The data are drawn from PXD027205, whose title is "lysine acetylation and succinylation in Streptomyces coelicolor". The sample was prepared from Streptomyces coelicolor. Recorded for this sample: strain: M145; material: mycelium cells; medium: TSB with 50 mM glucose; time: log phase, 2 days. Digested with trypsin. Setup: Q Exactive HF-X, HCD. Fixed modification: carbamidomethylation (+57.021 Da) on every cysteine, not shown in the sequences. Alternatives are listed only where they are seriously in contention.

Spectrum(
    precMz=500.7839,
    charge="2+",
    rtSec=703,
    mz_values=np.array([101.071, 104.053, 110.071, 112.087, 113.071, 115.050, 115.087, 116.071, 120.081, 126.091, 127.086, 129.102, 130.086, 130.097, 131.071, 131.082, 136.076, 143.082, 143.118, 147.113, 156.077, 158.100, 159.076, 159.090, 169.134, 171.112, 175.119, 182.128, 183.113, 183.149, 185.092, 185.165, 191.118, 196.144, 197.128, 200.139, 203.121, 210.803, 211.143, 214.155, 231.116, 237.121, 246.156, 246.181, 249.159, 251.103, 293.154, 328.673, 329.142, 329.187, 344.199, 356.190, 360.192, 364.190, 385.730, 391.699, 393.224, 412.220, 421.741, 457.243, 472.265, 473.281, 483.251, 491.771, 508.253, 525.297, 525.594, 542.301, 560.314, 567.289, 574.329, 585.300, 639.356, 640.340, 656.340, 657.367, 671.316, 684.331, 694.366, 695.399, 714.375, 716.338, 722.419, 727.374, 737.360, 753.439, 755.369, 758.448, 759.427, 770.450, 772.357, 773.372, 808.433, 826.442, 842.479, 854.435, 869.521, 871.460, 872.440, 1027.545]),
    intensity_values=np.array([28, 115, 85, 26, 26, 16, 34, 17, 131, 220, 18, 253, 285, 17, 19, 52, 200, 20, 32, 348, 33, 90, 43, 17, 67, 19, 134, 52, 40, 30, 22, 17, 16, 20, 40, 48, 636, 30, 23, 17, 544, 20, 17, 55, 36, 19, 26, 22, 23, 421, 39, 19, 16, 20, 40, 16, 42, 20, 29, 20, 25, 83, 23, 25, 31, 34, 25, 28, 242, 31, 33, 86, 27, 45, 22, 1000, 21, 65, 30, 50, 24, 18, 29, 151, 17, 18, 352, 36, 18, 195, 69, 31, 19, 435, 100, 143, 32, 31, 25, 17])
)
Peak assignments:
ion	m/z
y6	657.367
a2	203.121
b2	231.116
b8	826.442
y6++	329.187
y5	560.314
immonium K(ac)-NH3	126.091
y7	770.450
y1	175.119
immonium M	104.053
b6	585.300
y4	473.281
y6-NH3	640.340
y7++	385.730
b3	344.199
y8	869.521
immonium K(ac)	143.118
internal-LP-CO	183.149
y5-H2O	542.301
y6-H2O	639.356
immonium R-NH3	112.087
internal-LP	211.143
internal-PS	185.092
internal-PSGK(+42.01)	412.220
b8-H2O	808.433
y2	246.156
Sequences that fit:
  MVLPSGK(+42.01)AR: 99%
PTMs: acetylation on K7 | Formula: C43H77N13O12S | Error: -0.3 ppm | Share of listed intensity explained: 53% | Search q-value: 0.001 | Protein match: DNA-directed RNA polymerase subunit beta (rpoB, Q9L0L0) | Protein positions: 986-994 | Species: Streptomyces coelicolor